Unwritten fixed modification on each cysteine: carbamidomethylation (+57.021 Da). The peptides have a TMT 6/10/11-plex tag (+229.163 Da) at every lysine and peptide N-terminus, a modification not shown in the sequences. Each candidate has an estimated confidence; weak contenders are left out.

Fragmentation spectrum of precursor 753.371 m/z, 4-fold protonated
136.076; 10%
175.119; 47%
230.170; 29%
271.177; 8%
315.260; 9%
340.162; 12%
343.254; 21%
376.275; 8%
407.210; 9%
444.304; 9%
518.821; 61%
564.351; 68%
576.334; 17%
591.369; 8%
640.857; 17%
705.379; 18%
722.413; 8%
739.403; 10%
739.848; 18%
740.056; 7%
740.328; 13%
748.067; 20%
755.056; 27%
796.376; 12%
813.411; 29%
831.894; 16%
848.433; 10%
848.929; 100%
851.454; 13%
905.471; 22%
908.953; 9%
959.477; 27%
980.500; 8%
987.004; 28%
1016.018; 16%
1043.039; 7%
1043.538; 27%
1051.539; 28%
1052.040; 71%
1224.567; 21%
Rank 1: FQVEDHCFADLAPQNPVPPLDTDR, tentative
Matched peaks:
| m/z | ion |
|---|---|
| 175.119 | y1 |
| 230.170 | tag ion |
| 813.411 | y7 |
| 831.894 | b12 2+ |
| 796.376 | b11 2+ |
| 848.433 | b5 |
| 407.210 | y7 2+ |

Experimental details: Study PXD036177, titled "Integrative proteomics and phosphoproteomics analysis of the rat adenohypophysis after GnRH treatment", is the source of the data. Source species: Rattus norvegicus. Sample details: material: adenohypophysis; multiplexed conditions: negative control and GnRH (gonadorelin) treated. Digestion was done with trypsin. Mass spectrometer: Q Exactive HF. Fragmentation method: HCD.